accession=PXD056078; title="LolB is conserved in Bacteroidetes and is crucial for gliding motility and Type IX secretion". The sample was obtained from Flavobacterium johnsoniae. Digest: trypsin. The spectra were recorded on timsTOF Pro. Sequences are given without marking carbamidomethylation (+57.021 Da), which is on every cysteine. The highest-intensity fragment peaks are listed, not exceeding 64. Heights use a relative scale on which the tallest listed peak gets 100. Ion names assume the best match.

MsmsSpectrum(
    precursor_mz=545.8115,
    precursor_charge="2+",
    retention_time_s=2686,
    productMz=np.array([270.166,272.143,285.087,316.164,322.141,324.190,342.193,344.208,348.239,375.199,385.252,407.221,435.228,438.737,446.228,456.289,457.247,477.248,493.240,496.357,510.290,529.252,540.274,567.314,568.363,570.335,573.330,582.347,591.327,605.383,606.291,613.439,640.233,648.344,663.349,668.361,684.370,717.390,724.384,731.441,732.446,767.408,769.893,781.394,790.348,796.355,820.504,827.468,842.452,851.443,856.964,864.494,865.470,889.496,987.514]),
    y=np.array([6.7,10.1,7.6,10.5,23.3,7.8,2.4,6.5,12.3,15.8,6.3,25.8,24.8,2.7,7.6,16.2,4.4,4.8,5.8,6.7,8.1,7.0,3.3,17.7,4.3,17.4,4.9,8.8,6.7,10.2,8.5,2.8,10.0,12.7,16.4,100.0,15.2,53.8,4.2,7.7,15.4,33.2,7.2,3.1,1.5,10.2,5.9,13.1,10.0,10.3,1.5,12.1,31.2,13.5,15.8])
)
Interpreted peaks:
510.29 y4
567.31 y5 +G
668.36 y6 +T
324.19 b3 +(pyro)-QVL
First choice: (pyro)-QVLVTGYLSK [0.90]
Monoisotopic mass: 1089.6070 Da
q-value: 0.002
From protein: DNA helicase RecQ (SAMN05444388_103268, A0A1M5KZ55)
Location: 477-486
Species: Flavobacterium johnsoniae
Residues whose order the peaks leave open: Q1-L3, Y7-K10